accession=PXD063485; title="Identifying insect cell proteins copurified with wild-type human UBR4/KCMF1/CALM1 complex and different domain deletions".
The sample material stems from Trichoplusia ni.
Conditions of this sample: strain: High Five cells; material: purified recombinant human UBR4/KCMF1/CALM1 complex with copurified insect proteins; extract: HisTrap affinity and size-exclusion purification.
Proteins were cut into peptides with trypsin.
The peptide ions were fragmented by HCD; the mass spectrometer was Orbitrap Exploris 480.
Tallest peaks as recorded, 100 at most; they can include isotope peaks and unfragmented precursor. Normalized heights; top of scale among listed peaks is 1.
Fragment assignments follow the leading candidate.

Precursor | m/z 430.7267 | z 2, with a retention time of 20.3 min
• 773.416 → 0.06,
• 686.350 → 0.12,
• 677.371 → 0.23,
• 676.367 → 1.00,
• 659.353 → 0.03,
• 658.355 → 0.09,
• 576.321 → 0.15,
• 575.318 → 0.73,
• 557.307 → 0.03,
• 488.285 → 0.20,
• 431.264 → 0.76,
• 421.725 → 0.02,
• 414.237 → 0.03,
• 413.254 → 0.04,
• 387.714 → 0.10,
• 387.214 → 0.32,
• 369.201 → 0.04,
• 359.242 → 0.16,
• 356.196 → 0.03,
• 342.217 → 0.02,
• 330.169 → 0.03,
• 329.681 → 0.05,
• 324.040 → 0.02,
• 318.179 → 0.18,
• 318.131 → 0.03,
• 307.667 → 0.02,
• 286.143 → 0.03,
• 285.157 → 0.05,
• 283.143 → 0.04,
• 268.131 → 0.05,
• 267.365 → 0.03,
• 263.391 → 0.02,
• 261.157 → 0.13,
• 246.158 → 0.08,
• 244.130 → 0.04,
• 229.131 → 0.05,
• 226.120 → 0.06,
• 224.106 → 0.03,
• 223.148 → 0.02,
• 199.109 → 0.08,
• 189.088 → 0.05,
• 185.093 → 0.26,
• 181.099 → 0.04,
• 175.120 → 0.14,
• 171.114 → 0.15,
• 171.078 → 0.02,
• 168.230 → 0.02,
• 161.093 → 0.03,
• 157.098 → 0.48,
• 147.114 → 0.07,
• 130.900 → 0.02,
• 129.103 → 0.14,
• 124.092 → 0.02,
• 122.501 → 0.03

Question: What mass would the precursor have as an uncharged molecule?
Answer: The calculation (m/z − 1.00728) × 2 returns 859.439 Da.

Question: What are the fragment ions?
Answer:
157.10,a2
161.09,int(TS-28)
171.08,int(TS-18)
171.11,int(PT-28)
175.12,y1
181.10,int(PT-18)
185.09,b2
189.09,int(TS)
199.11,int(PT)
229.13,y2-17
246.16,y2
268.13,b3-18
286.14,b3
318.13,int(TSE)
329.68,y6-18^2
330.17,int(SEL)
342.22,y3-17
359.24,y3
387.21,y7^2
387.71,y7^2 13C
421.73,parent-18^2
488.29,y4
557.31,y5-18
575.32,y5
576.32,y5 13C
658.36,y6-18
659.35,y6-18 13C
676.37,y6
677.37,y6 13C
773.42,y7

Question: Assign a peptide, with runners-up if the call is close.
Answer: SPTSELAR
Confidence: high

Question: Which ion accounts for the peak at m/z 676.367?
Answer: The identity of the m/z 676.367 peak is y6: the last 6 residues (TSELAR), charge 1+.